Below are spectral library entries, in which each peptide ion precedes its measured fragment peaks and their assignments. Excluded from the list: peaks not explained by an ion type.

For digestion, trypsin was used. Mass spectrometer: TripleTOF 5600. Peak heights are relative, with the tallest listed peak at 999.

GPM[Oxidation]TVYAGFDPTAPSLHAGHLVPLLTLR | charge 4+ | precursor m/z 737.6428
120.079 184 imm(F)
320.124 121 int GFD
385.160 106 b4-H2O
391.162 160 int AGFD
474.240 120 a5
484.218 287 b5-H2O
502.237 249 b5
631.706 158 y18+++
647.286 147 b6-H2O
665.292 105 b6
712.476 811 y6
718.328 106 b7-H2O
775.338 125 b8-H2O
793.354 187 b8
811.535 198 y7
816.107 121 y23+++
847.994 98 y16++
924.631 121 y8
1004.586 73 y19++
1055.458 231 b10
1061.681 107 y9
1118.703 121 y10
1189.756 103 y11
1326.778 91 y12
1623.970 790 y15
1796.042 189 y17
1893.108 999 y18
2008.095 84 y19
Est. probability: 98%

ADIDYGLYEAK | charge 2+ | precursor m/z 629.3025
136.073 194 imm(Y)
159.077 134 a2
187.069 239 b2
201.122 298 y2-NH3
218.152 173 y2
300.151 291 b3
334.176 216 int YGL
336.117 213 int DYG
347.196 235 y3
397.177 128 b4-H2O
449.207 194 int IDYG
510.247 320 y4
536.273 240 y9++
550.255 107 a5
578.250 348 b5
620.302 91 p-H2O++
623.351 134 y5
680.365 718 y6
748.366 107 b7
843.416 327 y7
940.439 85 y8-H2O
958.447 999 y8
1071.536 350 y9
Est. probability: 99%

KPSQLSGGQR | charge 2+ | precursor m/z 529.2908
112.087 82 imm(R-NH3)
175.119 123 y1
226.155 104 b2
417.219 124 y4
504.257 339 y5
520.286 123 p-H2O++
600.302 82 y6-NH3
617.341 246 y6
728.366 123 y7-NH3
745.404 134 y7
832.424 217 y8
929.482 614 y9
1057.573 999 p
Est. probability: 99%